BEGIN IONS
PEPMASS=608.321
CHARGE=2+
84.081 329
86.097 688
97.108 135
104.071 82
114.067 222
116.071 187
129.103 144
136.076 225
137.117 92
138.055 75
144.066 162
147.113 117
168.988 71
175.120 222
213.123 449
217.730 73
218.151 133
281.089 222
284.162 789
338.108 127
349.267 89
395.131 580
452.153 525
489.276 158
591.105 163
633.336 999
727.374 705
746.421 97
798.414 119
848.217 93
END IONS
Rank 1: no peptide assigned
Measured neutral mass: 1214.627 Da

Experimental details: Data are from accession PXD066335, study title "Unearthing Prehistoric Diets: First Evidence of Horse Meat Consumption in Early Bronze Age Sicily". Organism(s): Homo sapiens. Sample details: material: pottery residue (ceramic sherd powder); setting: archaeological site, Early Bronze Age ritual enclosure; time: Early Bronze Age (third millennium BCE); extract: sequential acidic and alkaline SDS extraction, pooled. Proteolysis: trypsin. Run on Q Exactive Plus. Peaks come from MaxQuant's processed lists, in which most multiply charged fragments are given as 1+.